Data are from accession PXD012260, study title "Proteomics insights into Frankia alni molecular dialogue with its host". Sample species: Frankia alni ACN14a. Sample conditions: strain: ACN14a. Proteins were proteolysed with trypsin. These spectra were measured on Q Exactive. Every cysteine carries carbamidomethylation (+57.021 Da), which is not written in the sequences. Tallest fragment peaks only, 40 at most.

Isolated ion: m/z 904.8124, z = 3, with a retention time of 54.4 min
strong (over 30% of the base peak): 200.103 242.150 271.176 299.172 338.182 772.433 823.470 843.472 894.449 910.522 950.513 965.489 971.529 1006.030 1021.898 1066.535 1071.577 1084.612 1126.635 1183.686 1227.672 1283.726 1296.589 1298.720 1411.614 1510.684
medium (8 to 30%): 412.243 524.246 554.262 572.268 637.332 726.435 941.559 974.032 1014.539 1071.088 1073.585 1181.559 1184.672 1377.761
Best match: AGLSGDAIQYVIM[+15.9949]GHVIQAGTGPITAR, fairly high
Modifications: oxidation on M13; Molecular formula: C118H194N34O37S; Calculated monoisotopic mass: 2711.4065 Da; Share of listed intensity explained: 32%; Backbone bonds with an ion: 10 of 26; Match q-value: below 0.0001; Organism: Frankia alni; Observed mass: 2711.415 Da
Fragment assignments:
b3	242.150
y6-NH3^2	299.172
b7-H2O	554.262
b7	572.268
y8	772.433
y9	843.472
y18^2	950.513
y10	971.529
y19-NH3^2	1006.030
y19^2	1014.539
y20^2	1071.088
y11	1084.612
y12	1183.686
y14	1377.761